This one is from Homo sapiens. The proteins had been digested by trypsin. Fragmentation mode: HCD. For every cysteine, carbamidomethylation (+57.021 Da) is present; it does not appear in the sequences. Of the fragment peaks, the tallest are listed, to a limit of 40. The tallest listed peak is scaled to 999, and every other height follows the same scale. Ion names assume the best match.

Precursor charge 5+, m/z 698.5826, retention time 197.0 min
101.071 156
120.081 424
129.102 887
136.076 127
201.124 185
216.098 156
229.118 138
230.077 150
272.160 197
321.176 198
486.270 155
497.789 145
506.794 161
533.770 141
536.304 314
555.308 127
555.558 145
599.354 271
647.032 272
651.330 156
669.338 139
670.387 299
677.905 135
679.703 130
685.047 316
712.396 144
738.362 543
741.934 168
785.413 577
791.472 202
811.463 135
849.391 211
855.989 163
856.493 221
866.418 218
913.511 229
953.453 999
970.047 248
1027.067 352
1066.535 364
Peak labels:
101.071,Q immonium
120.081,b2-NH3++
129.102,y1-H2O+
201.124,int VT
216.098,int SQ
229.118,int VE
230.077,int DN
272.160,int TGL
321.176,y3+
486.270,b4+
497.789,b9-H2O++
506.794,b9++
533.770,y10++
536.304,y5+
599.354,b5+
647.032,b17+++
651.330,y6+
670.387,b6+
677.905,b12++
685.047,b18+++
738.362,y7+
741.934,b13++
785.413,b7+
791.472,b14++
849.391,y8-NH3+
855.989,b15++
856.493,b15++ 13C
866.418,y8+
913.511,b8+
953.453,y9+
970.047,b17++
1027.067,b18++
1066.535,y10+
Peptide call: VRTELADKVTKLQVELDNVTGLLSQSDSKSSK
Probability: 0.99
PTMs: none | Chemical formula: C148H258N42O54 | Theoretical neutral mass: 3487.8734 Da | Precursor mass error: +0.9 ppm | Bonds covered: 19 of 31 | Protein match: Myosin-9 (MYH9, P35579) | Protein positions: 1267-1298 | Measured neutral mass: 3487.877 Da | Residues whose order the peaks leave open: V1-E4, T10-L12, L16-D17, V19-L22, S28-K29, S30-K32